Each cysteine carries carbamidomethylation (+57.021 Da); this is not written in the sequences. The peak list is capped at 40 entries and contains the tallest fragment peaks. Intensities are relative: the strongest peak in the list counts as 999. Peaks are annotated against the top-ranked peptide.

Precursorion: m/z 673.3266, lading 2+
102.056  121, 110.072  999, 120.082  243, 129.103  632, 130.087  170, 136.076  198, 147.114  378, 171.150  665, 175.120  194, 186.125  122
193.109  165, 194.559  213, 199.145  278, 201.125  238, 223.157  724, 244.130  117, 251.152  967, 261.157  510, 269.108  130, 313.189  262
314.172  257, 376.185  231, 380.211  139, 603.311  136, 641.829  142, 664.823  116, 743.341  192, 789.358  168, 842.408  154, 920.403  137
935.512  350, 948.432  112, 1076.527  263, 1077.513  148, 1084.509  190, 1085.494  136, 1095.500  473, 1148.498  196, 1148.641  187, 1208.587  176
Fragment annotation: 102.056 imm. E, 110.072 imm. H, 120.082 imm. F, 129.103 y1-H2O, 130.087 y1-NH3, 147.114 y1, 223.157 a2, 244.130 y2-NH3, 251.152 b2, 261.157 y2, 376.185 y3, 380.211 b3-H2O, 603.311 y5, 743.341 b6, 842.408 b7, 948.432 y8, 1085.494 b9, 1095.500 y9, 1208.587 y10
Candidate: HLFETDVQN[+0.9840]NK (very strong)
Monoisotopic mass: 1344.6310 Da; Precursor mass error: +5.7 ppm; Intensity explained: 59%; Bond coverage: 8 of 10; Protein's organism: Homo sapiens; Observed mass: 1344.639 Da; Residues the ladder does not order: E4-D6

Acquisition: Sample: Homo sapiens. Recorded for this sample: material: saliva; clinical group: healthy; fraction: 3. Digested with trypsin. Fragmentation was carried out by HCD.